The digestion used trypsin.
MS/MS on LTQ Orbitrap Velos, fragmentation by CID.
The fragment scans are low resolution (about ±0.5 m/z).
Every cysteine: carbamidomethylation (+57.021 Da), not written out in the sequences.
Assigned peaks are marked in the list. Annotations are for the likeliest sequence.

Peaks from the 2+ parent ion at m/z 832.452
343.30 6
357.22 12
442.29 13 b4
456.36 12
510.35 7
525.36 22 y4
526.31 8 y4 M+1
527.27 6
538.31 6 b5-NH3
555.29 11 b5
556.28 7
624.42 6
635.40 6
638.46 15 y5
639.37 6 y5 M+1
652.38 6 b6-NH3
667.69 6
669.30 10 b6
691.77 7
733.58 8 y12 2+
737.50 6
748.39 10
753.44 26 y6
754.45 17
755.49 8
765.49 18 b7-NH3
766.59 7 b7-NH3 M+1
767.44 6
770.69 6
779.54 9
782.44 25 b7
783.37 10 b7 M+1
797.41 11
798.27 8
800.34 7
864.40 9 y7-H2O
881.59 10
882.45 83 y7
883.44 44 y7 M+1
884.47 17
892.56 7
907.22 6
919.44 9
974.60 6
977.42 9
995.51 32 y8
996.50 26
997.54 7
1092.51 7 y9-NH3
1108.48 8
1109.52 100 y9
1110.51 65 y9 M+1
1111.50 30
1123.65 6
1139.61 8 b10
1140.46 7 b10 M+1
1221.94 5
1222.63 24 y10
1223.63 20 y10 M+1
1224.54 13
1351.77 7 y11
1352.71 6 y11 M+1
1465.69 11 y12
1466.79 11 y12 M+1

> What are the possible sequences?
VVNEINIEDLCLTK[Label:2H(4)]
Match confidence: very high
Other candidates: none close

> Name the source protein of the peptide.
CDGSH iron-sulfur domain-containing protein 2 (CISD2, Q8N5K1), residues 82 to 95.